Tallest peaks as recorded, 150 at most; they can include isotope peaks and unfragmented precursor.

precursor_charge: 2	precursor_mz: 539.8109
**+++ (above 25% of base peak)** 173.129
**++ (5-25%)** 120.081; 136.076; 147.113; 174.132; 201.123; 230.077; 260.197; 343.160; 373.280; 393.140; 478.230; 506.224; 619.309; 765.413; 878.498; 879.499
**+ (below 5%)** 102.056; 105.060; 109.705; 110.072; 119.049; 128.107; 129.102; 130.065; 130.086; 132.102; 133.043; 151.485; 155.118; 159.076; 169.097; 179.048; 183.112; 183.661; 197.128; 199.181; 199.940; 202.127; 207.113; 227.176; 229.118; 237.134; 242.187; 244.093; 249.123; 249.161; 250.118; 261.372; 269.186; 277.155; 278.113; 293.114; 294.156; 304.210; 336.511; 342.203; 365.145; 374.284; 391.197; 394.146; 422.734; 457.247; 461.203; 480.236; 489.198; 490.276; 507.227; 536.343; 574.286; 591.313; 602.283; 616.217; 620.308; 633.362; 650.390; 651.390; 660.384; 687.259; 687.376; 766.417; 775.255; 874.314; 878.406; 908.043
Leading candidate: SLLDNYLIK [0.99]
Mods: none
Formula: C50H83N11O15
Share of listed intensity explained: 79%
From protein: 14-3-3 protein gamma (YWHAG, P61981)
Taxon: Homo sapiens
Precursor neutral mass: 1077.607 Da
Ions assigned:
mz,ion
173.13,a2
201.12,b2
878.50,y7
393.14,DNY internal
506.22,LDNY internal
765.41,y6
136.08,imm Y
147.11,y1
230.08,DN internal
260.20,y2
343.16,LDN internal
879.50,y7 isotope
373.28,y3
174.13,a2 isotope
391.20,NYL internal
650.39,y5
130.09,y1-17
199.18,LL-28 internal
766.42,y6 isotope
129.10,y1-18
278.11,NY internal
507.23,LDNY internal isotope
229.12,LD internal
277.16,YL internal
250.12,NY-28 internal
227.18,LL internal
651.39,y5 isotope
536.34,y4
202.13,b2 isotope
394.15,DNY internal isotope
183.11,b2-18
242.19,y2-18
374.28,y3 isotope
249.16,YL-28 internal
633.36,y5-17
342.20,LLD internal

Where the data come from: Sample from Homo sapiens. Conditions of this sample: material: brain microvessels; extract: tryptic peptides (FASP). The digest was prepared with trypsin. The fragmentation method was HCD, and the measurements were made on Q Exactive HF.